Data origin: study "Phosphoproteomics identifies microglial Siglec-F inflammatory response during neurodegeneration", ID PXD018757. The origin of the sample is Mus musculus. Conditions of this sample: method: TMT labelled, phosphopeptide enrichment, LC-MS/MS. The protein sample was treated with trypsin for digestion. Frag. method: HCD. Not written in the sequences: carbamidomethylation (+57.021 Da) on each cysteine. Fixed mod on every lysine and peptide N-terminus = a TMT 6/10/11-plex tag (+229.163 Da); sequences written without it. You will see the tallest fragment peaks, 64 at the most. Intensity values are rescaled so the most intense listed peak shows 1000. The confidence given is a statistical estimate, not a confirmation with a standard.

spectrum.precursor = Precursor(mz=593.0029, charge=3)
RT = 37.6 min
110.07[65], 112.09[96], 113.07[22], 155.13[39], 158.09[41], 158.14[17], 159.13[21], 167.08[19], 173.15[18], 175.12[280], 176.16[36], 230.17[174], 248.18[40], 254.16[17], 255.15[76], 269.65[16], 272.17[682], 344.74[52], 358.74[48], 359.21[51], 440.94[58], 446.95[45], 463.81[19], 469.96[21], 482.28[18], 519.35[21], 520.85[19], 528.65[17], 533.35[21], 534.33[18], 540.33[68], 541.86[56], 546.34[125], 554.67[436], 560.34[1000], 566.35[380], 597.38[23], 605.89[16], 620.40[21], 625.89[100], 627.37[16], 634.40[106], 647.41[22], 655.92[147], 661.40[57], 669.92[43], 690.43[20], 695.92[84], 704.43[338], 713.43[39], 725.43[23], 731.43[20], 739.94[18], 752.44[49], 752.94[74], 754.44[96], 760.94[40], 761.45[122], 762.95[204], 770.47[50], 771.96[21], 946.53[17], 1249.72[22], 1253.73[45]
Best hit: EKPLRQGAS[Phospho]PR (confidence 99%)
Modified residues: phosphorylation on S9 | Monoisotopic mass: 1775.9813 Da | Precursor error: +3.1 ppm | Bonds covered: 9 of 10 | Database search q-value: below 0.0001 | Residues the ladder does not order: P3-L4
Peak assignments:
* 175.12 = y1 +R
* 272.17 = y2 +P
* 359.21 = b1 +E
* 358.74 = b2^2 +K
* 463.81 = b4^2 +PL
* 541.86 = b5^2 +R
* 605.89 = b6^2 +Q
* 634.40 = b7^2 +G
* 669.92 = b8^2 +A
* 158.09 = y1-NH3
* 254.16 = y2-H2O
* 255.15 = y2-NH3
* 482.28 = y9-H3PO4^2
* 533.35 = b5-NH3^2
* 597.38 = b6-NH3^2
* 625.89 = b7-NH3^2
* 661.40 = b8-NH3^2
* 704.43 = b9-H3PO4^2
* 560.34 = precursor-H3PO4^3
* 112.09 = immonium R-NH3
* 230.17 = intact tag